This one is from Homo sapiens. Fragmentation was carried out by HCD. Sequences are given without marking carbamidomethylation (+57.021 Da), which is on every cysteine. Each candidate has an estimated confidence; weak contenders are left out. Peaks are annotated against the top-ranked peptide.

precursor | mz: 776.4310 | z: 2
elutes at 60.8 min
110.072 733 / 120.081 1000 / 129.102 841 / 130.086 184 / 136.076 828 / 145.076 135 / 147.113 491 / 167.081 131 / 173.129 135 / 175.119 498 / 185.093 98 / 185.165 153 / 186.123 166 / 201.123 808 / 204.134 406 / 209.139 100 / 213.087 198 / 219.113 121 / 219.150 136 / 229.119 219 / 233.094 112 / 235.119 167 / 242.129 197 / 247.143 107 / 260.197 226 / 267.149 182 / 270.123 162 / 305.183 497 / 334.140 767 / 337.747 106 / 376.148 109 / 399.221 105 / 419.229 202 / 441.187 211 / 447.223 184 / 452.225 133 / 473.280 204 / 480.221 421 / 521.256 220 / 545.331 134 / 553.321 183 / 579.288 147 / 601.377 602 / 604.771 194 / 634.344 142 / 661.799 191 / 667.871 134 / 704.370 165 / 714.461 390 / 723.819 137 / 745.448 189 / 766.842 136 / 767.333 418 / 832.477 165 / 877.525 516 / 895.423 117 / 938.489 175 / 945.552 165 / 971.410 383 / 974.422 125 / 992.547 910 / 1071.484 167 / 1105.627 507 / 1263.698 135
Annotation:
120.081: immonium F
136.076: immonium Y
175.119: y1+
219.113: b2+
334.140: b3+
419.229: a4+
447.223: b4+
473.280: y4+
553.321: y9++
601.377: y5+
714.461: y6+
877.525: y7+
992.547: y8+
1105.627: y9+
1263.698: b11+
Peptide call: FADLLDYIKALNR
Estimated confidence: 0.99
Elemental formula: C72H114N18O20
Monoisotopic mass: 1550.8457 Da
Precursor mass error: +1.1 ppm
Share of listed intensity explained: 39%
Bonds covered: 10 of 12
Measured neutral mass: 1550.847 Da
Residues whose order the peaks leave open: F1-A2, A10-L11